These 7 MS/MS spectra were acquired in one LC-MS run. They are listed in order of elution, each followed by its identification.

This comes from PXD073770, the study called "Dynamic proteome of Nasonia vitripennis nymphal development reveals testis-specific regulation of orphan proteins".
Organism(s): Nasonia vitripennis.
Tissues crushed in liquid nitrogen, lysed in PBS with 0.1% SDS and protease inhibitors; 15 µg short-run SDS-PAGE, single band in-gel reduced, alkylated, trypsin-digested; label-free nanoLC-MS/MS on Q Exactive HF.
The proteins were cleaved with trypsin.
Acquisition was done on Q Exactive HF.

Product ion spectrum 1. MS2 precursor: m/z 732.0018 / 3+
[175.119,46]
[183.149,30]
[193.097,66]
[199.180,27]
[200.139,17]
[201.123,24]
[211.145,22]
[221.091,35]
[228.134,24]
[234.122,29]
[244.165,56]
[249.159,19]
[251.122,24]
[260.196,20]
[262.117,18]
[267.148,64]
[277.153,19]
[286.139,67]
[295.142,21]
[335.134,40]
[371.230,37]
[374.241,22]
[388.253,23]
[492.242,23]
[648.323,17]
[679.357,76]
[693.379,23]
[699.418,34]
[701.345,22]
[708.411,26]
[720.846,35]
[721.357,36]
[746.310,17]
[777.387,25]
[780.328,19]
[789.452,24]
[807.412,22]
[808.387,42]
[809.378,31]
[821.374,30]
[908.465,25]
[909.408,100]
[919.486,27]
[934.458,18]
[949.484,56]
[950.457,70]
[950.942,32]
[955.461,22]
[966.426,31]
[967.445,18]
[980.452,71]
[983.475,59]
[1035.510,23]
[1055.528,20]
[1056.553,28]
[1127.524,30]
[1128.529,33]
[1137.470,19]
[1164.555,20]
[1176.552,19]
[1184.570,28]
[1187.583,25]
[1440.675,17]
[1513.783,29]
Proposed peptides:
1. FFGC[Carbamidomethyl]ELGAQTQFDFKNER [0.90]
Modified residues: carbamidomethylation on C4; Precursor error: -5.2 ppm; Bond coverage: 7 of 17; Taxon: Nasonia vitripennis; Measured neutral mass: 2192.984 Da; Residues whose order the peaks leave open: G3-E5, G7-Q9, T10-Q11, D13-E17
Ions assigned:
[175.119,46] (y(1))
[183.149,30] (unknown)
[193.097,66] (unknown)
[199.180,27] (unknown)
[200.139,17] (unknown)
[201.123,24] (unknown)
[211.145,22] (unknown)
[221.091,35] (unknown)
[228.134,24] (unknown)
[234.122,29] (unknown)
[244.165,56] (unknown)
[249.159,19] (unknown)
[251.122,24] (unknown)
[260.196,20] (unknown)
[262.117,18] (unknown)
[267.148,64] (a(2))
[277.153,19] (unknown)
[286.139,67] (unknown)
[295.142,21] (b(2))
[335.134,40] (unknown)
[371.230,37] (unknown)
[374.241,22] (unknown)
[388.253,23] (unknown)
[492.242,23] (unknown)
[648.323,17] (unknown)
[679.357,76] (unknown)
[693.379,23] (unknown)
[699.418,34] (unknown)
[701.345,22] (unknown)
[708.411,26] (unknown)
[720.846,35] (y(12)++)
[721.357,36] (unknown)
[746.310,17] (unknown)
[777.387,25] (y(13)++)
[780.328,19] (unknown)
[789.452,24] (unknown)
[807.412,22] (unknown)
[808.387,42] (y(6))
[809.378,31] (unknown)
[821.374,30] (unknown)
[908.465,25] (unknown)
[909.408,100] (unknown)
[919.486,27] (unknown)
[934.458,18] (unknown)
[949.484,56] (unknown)
[950.457,70] (unknown)
[950.942,32] (unknown)
[955.461,22] (y(7))
[966.426,31] (unknown)
[967.445,18] (unknown)
[980.452,71] (unknown)
[983.475,59] (unknown)
[1035.510,23] (unknown)
[1055.528,20] (unknown)
[1056.553,28] (unknown)
[1127.524,30] (unknown)
[1128.529,33] (unknown)
[1137.470,19] (unknown)
[1164.555,20] (unknown)
[1176.552,19] (unknown)
[1184.570,28] (y(9))
[1187.583,25] (unknown)
[1440.675,17] (y(12))
[1513.783,29] (unknown)

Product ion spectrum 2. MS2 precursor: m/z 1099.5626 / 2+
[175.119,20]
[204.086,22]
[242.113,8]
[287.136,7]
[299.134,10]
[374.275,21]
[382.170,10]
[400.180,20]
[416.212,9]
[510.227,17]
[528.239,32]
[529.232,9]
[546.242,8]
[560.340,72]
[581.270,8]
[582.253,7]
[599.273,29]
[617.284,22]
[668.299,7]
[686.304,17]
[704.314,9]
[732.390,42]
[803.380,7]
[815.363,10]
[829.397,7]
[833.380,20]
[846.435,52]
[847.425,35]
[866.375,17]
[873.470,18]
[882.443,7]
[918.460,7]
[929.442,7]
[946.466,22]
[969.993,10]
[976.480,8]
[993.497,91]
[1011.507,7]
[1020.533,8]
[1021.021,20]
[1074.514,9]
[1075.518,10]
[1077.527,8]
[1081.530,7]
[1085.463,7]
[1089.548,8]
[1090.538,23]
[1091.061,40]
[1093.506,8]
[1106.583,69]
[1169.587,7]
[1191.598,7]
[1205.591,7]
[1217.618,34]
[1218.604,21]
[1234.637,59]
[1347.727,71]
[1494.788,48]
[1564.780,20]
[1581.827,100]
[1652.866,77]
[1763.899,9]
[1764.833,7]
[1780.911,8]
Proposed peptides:
1. GTTGTQASFLQLFNGDGEKVK [0.99]
Modified residues: none; Precursor error: +4.2 ppm; Bond coverage: 14 of 20; Taxon: Nasonia vitripennis; Measured neutral mass: 2197.111 Da; Residues whose order the peaks leave open: G1-T2, G4-T5, G15-D16, G17-E18, K19-K21
Ions assigned:
[175.119,20] (unknown)
[204.086,22] (unknown)
[242.113,8] (b(3)-H2O)
[287.136,7] (internal GTQ)
[299.134,10] (b(4)-H2O)
[374.275,21] (y(3))
[382.170,10] (unknown)
[400.180,20] (b(5)-H2O)
[416.212,9] (unknown)
[510.227,17] (unknown)
[528.239,32] (b(6)-H2O)
[529.232,9] (b(6)-NH3)
[546.242,8] (b(6))
[560.340,72] (y(5))
[581.270,8] (unknown)
[582.253,7] (unknown)
[599.273,29] (b(7)-H2O)
[617.284,22] (b(7))
[668.299,7] (unknown)
[686.304,17] (b(8)-H2O)
[704.314,9] (b(8))
[732.390,42] (y(7))
[803.380,7] (unknown)
[815.363,10] (unknown)
[829.397,7] (y(8)-NH3)
[833.380,20] (b(9)-H2O)
[846.435,52] (y(8))
[847.425,35] (unknown)
[866.375,17] (unknown)
[873.470,18] (unknown)
[882.443,7] (y(16)-NH3++)
[918.460,7] (unknown)
[929.442,7] (unknown)
[946.466,22] (b(10)-H2O)
[969.993,10] (y(18)++)
[976.480,8] (y(9)-NH3)
[993.497,91] (y(9))
[1011.507,7] (y(19)-H2O++)
[1020.533,8] (y(19)++)
[1021.021,20] (unknown)
[1074.514,9] (b(11)-H2O)
[1075.518,10] (b(11)-NH3)
[1077.527,8] (unknown)
[1081.530,7] (unknown)
[1085.463,7] (unknown)
[1089.548,8] (y(10)-NH3)
[1090.538,23] (precursor-H2O++)
[1091.061,40] (precursor-NH3++)
[1093.506,8] (unknown)
[1106.583,69] (y(10))
[1169.587,7] (unknown)
[1191.598,7] (unknown)
[1205.591,7] (unknown)
[1217.618,34] (y(11)-NH3)
[1218.604,21] (unknown)
[1234.637,59] (y(11))
[1347.727,71] (y(12))
[1494.788,48] (y(13))
[1564.780,20] (y(14)-NH3)
[1581.827,100] (y(14))
[1652.866,77] (y(15))
[1763.899,9] (y(16)-NH3)
[1764.833,7] (unknown)
[1780.911,8] (y(16))

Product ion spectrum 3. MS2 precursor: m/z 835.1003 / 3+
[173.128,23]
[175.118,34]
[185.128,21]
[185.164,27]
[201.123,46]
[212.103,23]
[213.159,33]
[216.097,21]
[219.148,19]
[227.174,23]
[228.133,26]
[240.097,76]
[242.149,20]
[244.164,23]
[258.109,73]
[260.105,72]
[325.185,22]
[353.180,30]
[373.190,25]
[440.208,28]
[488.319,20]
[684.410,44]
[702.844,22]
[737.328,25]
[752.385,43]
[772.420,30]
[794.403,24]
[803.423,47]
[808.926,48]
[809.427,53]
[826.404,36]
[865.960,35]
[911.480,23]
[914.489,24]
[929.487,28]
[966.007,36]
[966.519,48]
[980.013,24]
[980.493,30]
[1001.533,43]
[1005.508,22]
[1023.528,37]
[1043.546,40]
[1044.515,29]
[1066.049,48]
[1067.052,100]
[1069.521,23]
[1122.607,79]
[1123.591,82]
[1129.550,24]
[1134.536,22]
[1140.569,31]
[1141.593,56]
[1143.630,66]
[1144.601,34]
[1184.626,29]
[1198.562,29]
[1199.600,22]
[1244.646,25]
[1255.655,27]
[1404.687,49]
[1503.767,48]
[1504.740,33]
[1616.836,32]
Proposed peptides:
1. EQISSTQIIVC[Carbamidomethyl]TPEKWDVITR [0.99]
Modified residues: carbamidomethylation on C11; Precursor error: +0.1 ppm; Bond coverage: 12 of 20; Taxon: Nasonia vitripennis; Measured neutral mass: 2502.279 Da; Residues whose order the peaks leave open: E1-Q2, Q7-I8, P13-D17, V18-T20
Ions assigned:
[173.128,23] (unknown)
[175.118,34] (y(1))
[185.128,21] (unknown)
[185.164,27] (unknown)
[201.123,46] (unknown)
[212.103,23] (unknown)
[213.159,33] (unknown)
[216.097,21] (unknown)
[219.148,19] (unknown)
[227.174,23] (unknown)
[228.133,26] (unknown)
[240.097,76] (b(2)-H2O)
[242.149,20] (unknown)
[244.164,23] (unknown)
[258.109,73] (b(2))
[260.105,72] (unknown)
[325.185,22] (unknown)
[353.180,30] (b(3)-H2O)
[373.190,25] (internal IVC[Carbamidomethyl])
[440.208,28] (b(4)-H2O)
[488.319,20] (y(4))
[684.410,44] (unknown)
[702.844,22] (y(11)++)
[737.328,25] (unknown)
[752.385,43] (y(12)++)
[772.420,30] (unknown)
[794.403,24] (unknown)
[803.423,47] (unknown)
[808.926,48] (y(13)++)
[809.427,53] (y(13)++ isotope)
[826.404,36] (unknown)
[865.960,35] (unknown)
[911.480,23] (unknown)
[914.489,24] (unknown)
[929.487,28] (y(15)++)
[966.007,36] (unknown)
[966.519,48] (unknown)
[980.013,24] (y(16)++)
[980.493,30] (unknown)
[1001.533,43] (unknown)
[1005.508,22] (unknown)
[1023.528,37] (y(17)++)
[1043.546,40] (unknown)
[1044.515,29] (unknown)
[1066.049,48] (unknown)
[1067.052,100] (y(18)++)
[1069.521,23] (unknown)
[1122.607,79] (unknown)
[1123.591,82] (y(19)++)
[1129.550,24] (unknown)
[1134.536,22] (unknown)
[1140.569,31] (unknown)
[1141.593,56] (unknown)
[1143.630,66] (y(9))
[1144.601,34] (unknown)
[1184.626,29] (unknown)
[1198.562,29] (unknown)
[1199.600,22] (unknown)
[1244.646,25] (y(10))
[1255.655,27] (unknown)
[1404.687,49] (y(11))
[1503.767,48] (y(12))
[1504.740,33] (unknown)
[1616.836,32] (y(13))

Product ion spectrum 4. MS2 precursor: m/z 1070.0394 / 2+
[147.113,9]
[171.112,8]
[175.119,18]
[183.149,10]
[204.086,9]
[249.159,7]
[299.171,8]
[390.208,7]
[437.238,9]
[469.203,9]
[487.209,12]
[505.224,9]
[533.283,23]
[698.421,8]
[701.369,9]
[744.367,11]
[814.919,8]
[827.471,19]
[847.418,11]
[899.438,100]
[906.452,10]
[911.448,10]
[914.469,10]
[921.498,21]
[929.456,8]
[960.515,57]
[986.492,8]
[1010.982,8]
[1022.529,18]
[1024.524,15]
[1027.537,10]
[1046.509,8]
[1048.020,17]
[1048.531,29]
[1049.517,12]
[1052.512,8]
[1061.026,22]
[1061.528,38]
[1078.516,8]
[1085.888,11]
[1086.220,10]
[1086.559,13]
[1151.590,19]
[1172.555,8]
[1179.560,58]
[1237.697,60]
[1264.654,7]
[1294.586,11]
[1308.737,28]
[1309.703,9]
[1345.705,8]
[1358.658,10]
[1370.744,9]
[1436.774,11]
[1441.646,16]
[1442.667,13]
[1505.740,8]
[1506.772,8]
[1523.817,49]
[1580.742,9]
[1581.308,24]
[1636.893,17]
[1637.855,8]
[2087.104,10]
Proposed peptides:
1. ILDSIRFDTGNLC[Carbamidomethyl]MITGGR [0.99]
Modified residues: carbamidomethylation on C13; Precursor error: +1.4 ppm; Bond coverage: 9 of 18; Taxon: Nasonia vitripennis; Measured neutral mass: 2138.064 Da; Residues whose order the peaks leave open: I1-D3, S4-R6, G10-L12, M14-I15, T16-G18
Ions assigned:
[147.113,9] (unknown)
[171.112,8] (unknown)
[175.119,18] (y(1))
[183.149,10] (unknown)
[204.086,9] (unknown)
[249.159,7] (unknown)
[299.171,8] (unknown)
[390.208,7] (y(4))
[437.238,9] (unknown)
[469.203,9] (unknown)
[487.209,12] (unknown)
[505.224,9] (unknown)
[533.283,23] (unknown)
[698.421,8] (b(6))
[701.369,9] (unknown)
[744.367,11] (b(13)-H2O++)
[814.919,8] (unknown)
[827.471,19] (b(7)-H2O)
[847.418,11] (y(15)-NH3++)
[899.438,100] (y(16)++)
[906.452,10] (unknown)
[911.448,10] (unknown)
[914.469,10] (unknown)
[921.498,21] (unknown)
[929.456,8] (unknown)
[960.515,57] (b(8))
[986.492,8] (unknown)
[1010.982,8] (unknown)
[1022.529,18] (unknown)
[1024.524,15] (unknown)
[1027.537,10] (unknown)
[1046.509,8] (unknown)
[1048.020,17] (unknown)
[1048.531,29] (unknown)
[1049.517,12] (unknown)
[1052.512,8] (unknown)
[1061.026,22] (precursor-H2O++)
[1061.528,38] (precursor-NH3++)
[1078.516,8] (y(10))
[1085.888,11] (unknown)
[1086.220,10] (unknown)
[1086.559,13] (unknown)
[1151.590,19] (unknown)
[1172.555,8] (unknown)
[1179.560,58] (y(11))
[1237.697,60] (unknown)
[1264.654,7] (unknown)
[1294.586,11] (y(12))
[1308.737,28] (unknown)
[1309.703,9] (unknown)
[1345.705,8] (b(12))
[1358.658,10] (unknown)
[1370.744,9] (unknown)
[1436.774,11] (unknown)
[1441.646,16] (y(13))
[1442.667,13] (unknown)
[1505.740,8] (b(13))
[1506.772,8] (unknown)
[1523.817,49] (unknown)
[1580.742,9] (y(14)-NH3)
[1581.308,24] (unknown)
[1636.893,17] (unknown)
[1637.855,8] (unknown)
[2087.104,10] (unknown)

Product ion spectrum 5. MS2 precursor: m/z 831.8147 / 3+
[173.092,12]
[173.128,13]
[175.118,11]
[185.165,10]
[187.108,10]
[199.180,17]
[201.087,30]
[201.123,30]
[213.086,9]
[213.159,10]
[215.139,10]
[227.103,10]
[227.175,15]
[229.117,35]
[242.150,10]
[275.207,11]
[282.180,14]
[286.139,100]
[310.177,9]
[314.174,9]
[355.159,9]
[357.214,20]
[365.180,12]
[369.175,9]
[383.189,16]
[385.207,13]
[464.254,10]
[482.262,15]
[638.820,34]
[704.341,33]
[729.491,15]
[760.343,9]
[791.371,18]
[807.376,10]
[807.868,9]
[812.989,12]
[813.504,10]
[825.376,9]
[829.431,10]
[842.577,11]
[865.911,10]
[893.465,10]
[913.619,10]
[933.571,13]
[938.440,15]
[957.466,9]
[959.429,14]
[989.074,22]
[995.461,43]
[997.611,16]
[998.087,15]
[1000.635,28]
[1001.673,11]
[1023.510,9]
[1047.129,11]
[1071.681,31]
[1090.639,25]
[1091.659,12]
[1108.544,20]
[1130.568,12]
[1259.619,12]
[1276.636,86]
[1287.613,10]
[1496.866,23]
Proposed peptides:
1. EALSVQLQKPDNVASAIVEIIKK [0.99]
Modified residues: none; Precursor error: +0.4 ppm; Bond coverage: 12 of 22; Taxon: Nasonia vitripennis; Measured neutral mass: 2492.422 Da; Residues whose order the peaks leave open: E1-A2, V5-Q6, L7-Q8, P10-V13, V18-I21
Ions assigned:
[173.092,12] (a(2))
[173.128,13] (unknown)
[175.118,11] (unknown)
[185.165,10] (unknown)
[187.108,10] (unknown)
[199.180,17] (unknown)
[201.087,30] (b(2))
[201.123,30] (unknown)
[213.086,9] (unknown)
[213.159,10] (unknown)
[215.139,10] (unknown)
[227.103,10] (unknown)
[227.175,15] (unknown)
[229.117,35] (unknown)
[242.150,10] (unknown)
[275.207,11] (y(2))
[282.180,14] (unknown)
[286.139,100] (unknown)
[310.177,9] (unknown)
[314.174,9] (b(3))
[355.159,9] (unknown)
[357.214,20] (unknown)
[365.180,12] (unknown)
[369.175,9] (unknown)
[383.189,16] (b(4)-H2O)
[385.207,13] (unknown)
[464.254,10] (unknown)
[482.262,15] (b(5)-H2O)
[638.820,34] (unknown)
[704.341,33] (unknown)
[729.491,15] (y(6))
[760.343,9] (unknown)
[791.371,18] (unknown)
[807.376,10] (unknown)
[807.868,9] (unknown)
[812.989,12] (y(15)++)
[813.504,10] (unknown)
[825.376,9] (unknown)
[829.431,10] (unknown)
[842.577,11] (y(7))
[865.911,10] (unknown)
[893.465,10] (unknown)
[913.619,10] (y(8))
[933.571,13] (y(17)++)
[938.440,15] (unknown)
[957.466,9] (unknown)
[959.429,14] (unknown)
[989.074,22] (y(18)-NH3++)
[995.461,43] (unknown)
[997.611,16] (unknown)
[998.087,15] (unknown)
[1000.635,28] (y(9))
[1001.673,11] (unknown)
[1023.510,9] (unknown)
[1047.129,11] (y(19)++)
[1071.681,31] (y(10))
[1090.639,25] (y(20)++)
[1091.659,12] (unknown)
[1108.544,20] (unknown)
[1130.568,12] (unknown)
[1259.619,12] (unknown)
[1276.636,86] (unknown)
[1287.613,10] (unknown)
[1496.866,23] (y(14))

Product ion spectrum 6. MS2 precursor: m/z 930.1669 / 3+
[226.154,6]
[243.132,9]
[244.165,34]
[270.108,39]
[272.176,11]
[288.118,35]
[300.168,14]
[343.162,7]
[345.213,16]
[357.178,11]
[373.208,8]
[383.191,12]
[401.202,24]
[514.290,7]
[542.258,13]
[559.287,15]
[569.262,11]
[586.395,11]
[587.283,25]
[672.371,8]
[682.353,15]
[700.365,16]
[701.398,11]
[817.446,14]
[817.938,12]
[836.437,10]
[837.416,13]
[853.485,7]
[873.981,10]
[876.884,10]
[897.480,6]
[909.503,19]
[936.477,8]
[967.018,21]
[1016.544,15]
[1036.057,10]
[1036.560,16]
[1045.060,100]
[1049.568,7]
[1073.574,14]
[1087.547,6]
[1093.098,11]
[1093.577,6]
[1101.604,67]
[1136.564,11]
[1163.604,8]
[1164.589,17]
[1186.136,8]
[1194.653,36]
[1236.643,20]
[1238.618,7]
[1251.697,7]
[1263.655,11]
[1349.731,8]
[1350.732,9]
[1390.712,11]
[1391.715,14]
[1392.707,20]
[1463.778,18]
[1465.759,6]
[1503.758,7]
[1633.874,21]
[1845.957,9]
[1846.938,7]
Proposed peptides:
1. GTELWLGVDALGLNIYEKDDKLTPK [0.99]
Modified residues: none; Precursor error: +3.4 ppm; Bond coverage: 16 of 24; Measured neutral mass: 2787.479 Da; Residues whose order the peaks leave open: G1-E3, G12-L13, E17-D20, K21-L22, P24-K25
Ions assigned:
[226.154,6] (y(2)-H2O)
[243.132,9] (internal EL)
[244.165,34] (y(2))
[270.108,39] (b(3)-H2O)
[272.176,11] (internal LW-CO)
[288.118,35] (b(3))
[300.168,14] (internal LW)
[343.162,7] (internal GVDA)
[345.213,16] (y(3))
[357.178,11] (internal DALG)
[373.208,8] (a(4))
[383.191,12] (b(4)-H2O)
[401.202,24] (b(4))
[514.290,7] (unknown)
[542.258,13] (unknown)
[559.287,15] (a(5))
[569.262,11] (unknown)
[586.395,11] (y(5))
[587.283,25] (b(5))
[672.371,8] (a(6))
[682.353,15] (b(6)-H2O)
[700.365,16] (b(6))
[701.398,11] (unknown)
[817.446,14] (y(14)++)
[817.938,12] (unknown)
[836.437,10] (unknown)
[837.416,13] (unknown)
[853.485,7] (unknown)
[873.981,10] (y(15)++)
[876.884,10] (unknown)
[897.480,6] (unknown)
[909.503,19] (y(16)++)
[936.477,8] (unknown)
[967.018,21] (y(17)++)
[1016.544,15] (y(18)++)
[1036.057,10] (y(19)-H2O++)
[1036.560,16] (y(19)-H2O++ isotope)
[1045.060,100] (y(19)++)
[1049.568,7] (unknown)
[1073.574,14] (y(9))
[1087.547,6] (unknown)
[1093.098,11] (y(20)-NH3++)
[1093.577,6] (unknown)
[1101.604,67] (y(20)++)
[1136.564,11] (unknown)
[1163.604,8] (unknown)
[1164.589,17] (unknown)
[1186.136,8] (y(21)-NH3++)
[1194.653,36] (y(21)++)
[1236.643,20] (y(10))
[1238.618,7] (unknown)
[1251.697,7] (unknown)
[1263.655,11] (unknown)
[1349.731,8] (y(11))
[1350.732,9] (y(11) isotope)
[1390.712,11] (unknown)
[1391.715,14] (unknown)
[1392.707,20] (unknown)
[1463.778,18] (y(12))
[1465.759,6] (unknown)
[1503.758,7] (unknown)
[1633.874,21] (y(14))
[1845.957,9] (unknown)
[1846.938,7] (unknown)

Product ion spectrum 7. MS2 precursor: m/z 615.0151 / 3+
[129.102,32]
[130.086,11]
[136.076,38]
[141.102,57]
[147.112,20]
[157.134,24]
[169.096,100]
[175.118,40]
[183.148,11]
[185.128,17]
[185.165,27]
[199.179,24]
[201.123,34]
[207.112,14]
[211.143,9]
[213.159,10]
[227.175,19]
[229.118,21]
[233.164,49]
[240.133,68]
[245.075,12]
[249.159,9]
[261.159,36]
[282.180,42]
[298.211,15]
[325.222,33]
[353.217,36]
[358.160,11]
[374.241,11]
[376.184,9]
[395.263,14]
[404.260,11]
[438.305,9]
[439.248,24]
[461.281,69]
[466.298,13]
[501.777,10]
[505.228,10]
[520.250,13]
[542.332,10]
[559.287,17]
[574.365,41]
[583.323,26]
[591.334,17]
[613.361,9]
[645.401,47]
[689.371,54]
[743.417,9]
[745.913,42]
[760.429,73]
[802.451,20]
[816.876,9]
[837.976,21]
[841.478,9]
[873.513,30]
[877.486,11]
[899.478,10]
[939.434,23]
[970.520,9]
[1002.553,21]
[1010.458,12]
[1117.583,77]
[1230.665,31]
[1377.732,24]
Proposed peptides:
1. APAIIFIDELDAIGTKR [0.99]
Modified residues: none; Precursor error: -0.9 ppm; Bond coverage: 15 of 16; Taxon: Nasonia vitripennis; Measured neutral mass: 1842.023 Da; Residues whose order the peaks leave open: T15-K16
Ions assigned:
[129.102,32] (unknown)
[130.086,11] (unknown)
[136.076,38] (unknown)
[141.102,57] (a(2))
[147.112,20] (unknown)
[157.134,24] (internal AI-CO)
[169.096,100] (b(2))
[175.118,40] (y(1))
[183.148,11] (unknown)
[185.128,17] (internal AI)
[185.165,27] (unknown)
[199.179,24] (internal II-CO)
[201.123,34] (internal ID-CO)
[207.112,14] (unknown)
[211.143,9] (unknown)
[213.159,10] (unknown)
[227.175,19] (internal II)
[229.118,21] (internal ID)
[233.164,49] (internal IF-CO)
[240.133,68] (b(3))
[245.075,12] (internal DE)
[249.159,9] (unknown)
[261.159,36] (internal IF)
[282.180,42] (internal PAI)
[298.211,15] (internal AII)
[325.222,33] (a(4))
[353.217,36] (b(4))
[358.160,11] (internal IDE)
[374.241,11] (internal IIF)
[376.184,9] (internal FID)
[395.263,14] (internal PAII)
[404.260,11] (y(3))
[438.305,9] (a(5))
[439.248,24] (unknown)
[461.281,69] (y(4))
[466.298,13] (b(5))
[501.777,10] (y(9)++)
[505.228,10] (internal FIDE)
[520.250,13] (unknown)
[542.332,10] (internal PAIIF)
[559.287,17] (unknown)
[574.365,41] (y(5))
[583.323,26] (unknown)
[591.334,17] (y(16)+++)
[613.361,9] (unknown)
[645.401,47] (y(6))
[689.371,54] (y(12)++)
[743.417,9] (unknown)
[745.913,42] (y(13)++)
[760.429,73] (y(7))
[802.451,20] (y(14)++)
[816.876,9] (unknown)
[837.976,21] (y(15)++)
[841.478,9] (b(8))
[873.513,30] (y(8))
[877.486,11] (y(16)-H2O++)
[899.478,10] (unknown)
[939.434,23] (unknown)
[970.520,9] (b(9))
[1002.553,21] (y(9))
[1010.458,12] (unknown)
[1117.583,77] (y(10))
[1230.665,31] (y(11))
[1377.732,24] (y(12))